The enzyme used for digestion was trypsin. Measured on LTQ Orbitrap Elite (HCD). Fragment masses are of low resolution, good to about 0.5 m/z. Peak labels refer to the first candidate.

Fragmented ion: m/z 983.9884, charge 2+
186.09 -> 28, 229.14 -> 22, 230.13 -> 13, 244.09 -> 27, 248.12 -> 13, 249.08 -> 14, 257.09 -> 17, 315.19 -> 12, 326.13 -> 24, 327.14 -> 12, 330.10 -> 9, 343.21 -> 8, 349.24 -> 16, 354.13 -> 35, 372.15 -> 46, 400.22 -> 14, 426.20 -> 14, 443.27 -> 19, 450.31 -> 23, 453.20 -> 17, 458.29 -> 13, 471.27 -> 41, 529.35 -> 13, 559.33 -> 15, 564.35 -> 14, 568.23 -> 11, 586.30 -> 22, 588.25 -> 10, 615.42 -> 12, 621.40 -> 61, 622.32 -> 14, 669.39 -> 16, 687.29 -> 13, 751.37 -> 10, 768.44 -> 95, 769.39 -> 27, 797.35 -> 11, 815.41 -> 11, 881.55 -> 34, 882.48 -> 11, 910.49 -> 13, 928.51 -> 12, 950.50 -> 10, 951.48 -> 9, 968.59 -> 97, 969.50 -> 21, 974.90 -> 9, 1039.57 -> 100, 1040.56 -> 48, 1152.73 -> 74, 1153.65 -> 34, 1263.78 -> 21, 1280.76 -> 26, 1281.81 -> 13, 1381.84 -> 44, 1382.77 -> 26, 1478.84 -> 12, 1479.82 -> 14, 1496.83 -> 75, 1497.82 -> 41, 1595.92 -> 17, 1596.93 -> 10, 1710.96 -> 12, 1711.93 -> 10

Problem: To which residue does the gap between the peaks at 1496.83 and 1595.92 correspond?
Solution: The observed gap, 99.09, agrees with the residue mass of valine (V), 99.07.

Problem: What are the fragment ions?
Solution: 248.12 is y2 +TK | 349.24 is y3 +T | 450.31 is y4 +T | 564.35 is y5 +N | 621.40 is y6 +G | 768.44 is y7 +F | 881.55 is y8 +I | 968.59 is y9 +S | 1039.57 is y10 +A | 1152.73 is y11 +L | 1280.76 is y12 +Q | 1381.84 is y13 +T | 1496.83 is y14 +D | 1595.92 is y15 +V | 1710.96 is y16 +D | 186.09 is b3 +GAG | 257.09 is b4 +A | 372.15 is b5 +D | 471.27 is b6 +V | 586.30 is b7 +D | 687.29 is b8 +T | 815.41 is b9 +Q | 928.51 is b10 +L | 751.37 is y7-NH3 | 950.50 is y9-H2O | 1263.78 is y12-NH3 | 1478.84 is y14-H2O | 1479.82 is y14-NH3 | 354.13 is b5-H2O | 453.20 is b6-H2O | 568.23 is b7-H2O | 669.39 is b8-H2O | 797.35 is b9-H2O | 910.49 is b10-H2O | 229.14 is a4 | 443.27 is a6 | 974.90 is parent-H2O^2+ | 622.32 is y6 isotope | 769.39 is y7 isotope | 882.48 is y8 isotope | 969.50 is y9 isotope | 1040.56 is y10 isotope | 1153.65 is y11 isotope | 1281.81 is y12 isotope | 1382.77 is y13 isotope | 1497.82 is y14 isotope | 1596.93 is y15 isotope | 1711.93 is y16 isotope

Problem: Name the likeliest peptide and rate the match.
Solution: GAGADVDTQLASIFGNTTTK (99%)

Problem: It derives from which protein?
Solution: Minor structural GP20 protein (Ccel_3292, B8I125, Ruminiclostridium cellulolyticum), residues 174 to 193; the same sequence is also encoded elsewhere (other genes: 1).

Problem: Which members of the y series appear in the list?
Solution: y2, y3, y4, y5, y6, y7, y8, y9, y10, y11, y12, y13, y14, y15 and y16.

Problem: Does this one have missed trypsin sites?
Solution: There are none.

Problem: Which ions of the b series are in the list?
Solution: b3, b4, b5, b6, b7, b8, b9 and b10.